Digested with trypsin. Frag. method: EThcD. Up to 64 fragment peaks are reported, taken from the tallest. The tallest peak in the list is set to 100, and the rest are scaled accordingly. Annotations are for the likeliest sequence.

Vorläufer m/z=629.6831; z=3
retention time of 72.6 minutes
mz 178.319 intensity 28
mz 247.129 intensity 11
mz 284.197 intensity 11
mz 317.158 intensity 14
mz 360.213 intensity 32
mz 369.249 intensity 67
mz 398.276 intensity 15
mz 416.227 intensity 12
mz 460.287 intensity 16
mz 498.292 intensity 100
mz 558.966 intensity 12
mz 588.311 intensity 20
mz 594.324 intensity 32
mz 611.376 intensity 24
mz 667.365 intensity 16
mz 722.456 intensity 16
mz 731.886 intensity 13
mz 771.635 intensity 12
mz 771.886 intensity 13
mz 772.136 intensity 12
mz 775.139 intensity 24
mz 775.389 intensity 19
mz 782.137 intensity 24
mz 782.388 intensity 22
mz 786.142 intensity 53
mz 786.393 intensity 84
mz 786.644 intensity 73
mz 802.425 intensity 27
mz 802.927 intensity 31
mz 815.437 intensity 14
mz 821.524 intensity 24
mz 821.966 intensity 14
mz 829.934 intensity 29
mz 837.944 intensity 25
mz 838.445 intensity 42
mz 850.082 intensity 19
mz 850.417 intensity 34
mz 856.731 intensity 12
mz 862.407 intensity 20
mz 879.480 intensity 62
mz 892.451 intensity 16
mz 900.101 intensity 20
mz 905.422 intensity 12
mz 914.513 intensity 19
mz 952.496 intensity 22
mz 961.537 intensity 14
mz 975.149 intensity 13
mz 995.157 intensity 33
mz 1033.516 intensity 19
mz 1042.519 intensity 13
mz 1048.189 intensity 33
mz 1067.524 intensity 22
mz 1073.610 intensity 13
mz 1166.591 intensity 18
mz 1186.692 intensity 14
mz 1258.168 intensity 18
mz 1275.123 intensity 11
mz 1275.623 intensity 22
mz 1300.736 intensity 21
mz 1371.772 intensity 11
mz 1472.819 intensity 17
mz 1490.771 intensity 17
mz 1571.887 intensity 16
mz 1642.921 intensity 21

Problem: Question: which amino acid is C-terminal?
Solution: That is lysine (K).

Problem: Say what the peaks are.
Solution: z(2)+H (247.13) | b(3) (284.20) | z(3) (317.16) | c(4) (398.28) | z(4) (416.23) | y(16)^3 (558.97) | z(6) (588.31) | c(7) (722.46) | y(15)^2 (802.43) | y(15)^2 iso1 (802.93) | z(8) (815.44) | c(8) (821.52) | c(16)^2 (821.97) | z(16)^2 (829.93) | y(16)^2 (837.94) | y(16)^2 iso1 (838.45) | c(17)^2 (879.48) | z(9) (952.50) | z(10) (1067.52) | c(10) (1073.61) | z(11) (1166.59) | c(11) (1186.69) | c(12) (1300.74) | c(13) (1371.77) | c(14) (1472.82) | z(14) (1490.77) | c(15) (1571.89) | c(16) (1642.92)

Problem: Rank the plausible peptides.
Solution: VLAPQPVVDHINATVADK (99%)